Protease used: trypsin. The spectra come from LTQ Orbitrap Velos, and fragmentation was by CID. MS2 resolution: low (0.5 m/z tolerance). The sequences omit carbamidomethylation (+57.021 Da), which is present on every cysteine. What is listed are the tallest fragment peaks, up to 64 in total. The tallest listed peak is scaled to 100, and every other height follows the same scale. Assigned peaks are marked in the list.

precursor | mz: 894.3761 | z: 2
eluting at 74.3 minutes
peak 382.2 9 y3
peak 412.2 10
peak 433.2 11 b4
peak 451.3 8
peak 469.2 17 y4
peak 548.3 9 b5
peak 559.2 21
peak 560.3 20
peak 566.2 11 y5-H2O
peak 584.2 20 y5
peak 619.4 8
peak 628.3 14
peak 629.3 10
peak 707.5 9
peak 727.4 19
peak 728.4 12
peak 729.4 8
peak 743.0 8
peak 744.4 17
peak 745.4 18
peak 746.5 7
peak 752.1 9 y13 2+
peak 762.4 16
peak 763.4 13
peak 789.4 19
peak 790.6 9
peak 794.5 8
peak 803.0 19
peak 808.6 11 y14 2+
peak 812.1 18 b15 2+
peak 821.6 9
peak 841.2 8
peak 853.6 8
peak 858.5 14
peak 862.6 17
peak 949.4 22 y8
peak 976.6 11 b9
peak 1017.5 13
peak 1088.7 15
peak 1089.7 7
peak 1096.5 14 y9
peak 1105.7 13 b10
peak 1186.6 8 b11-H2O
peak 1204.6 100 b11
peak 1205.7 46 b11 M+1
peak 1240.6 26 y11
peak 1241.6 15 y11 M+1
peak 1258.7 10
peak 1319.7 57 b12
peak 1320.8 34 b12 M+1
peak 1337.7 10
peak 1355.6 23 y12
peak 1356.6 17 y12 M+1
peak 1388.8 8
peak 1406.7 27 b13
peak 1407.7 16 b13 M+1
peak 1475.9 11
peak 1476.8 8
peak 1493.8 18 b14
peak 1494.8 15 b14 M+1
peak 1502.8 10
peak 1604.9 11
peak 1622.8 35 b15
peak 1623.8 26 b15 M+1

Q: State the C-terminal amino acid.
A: That is methionine (M).

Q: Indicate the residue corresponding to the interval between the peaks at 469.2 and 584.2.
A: Subtraction gives 115.0, which matches the residue mass of aspartate (D) (115.0).

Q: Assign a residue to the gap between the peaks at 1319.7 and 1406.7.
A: Observed 87.0, residue mass 87.0, matched to serine (S).

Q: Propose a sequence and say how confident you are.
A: ATLFDGSFHEVDSSEM[+15.9949], almost certain, 99%

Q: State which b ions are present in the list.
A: b4, b5, b9, b10, b11, b12, b13, b14 and b15.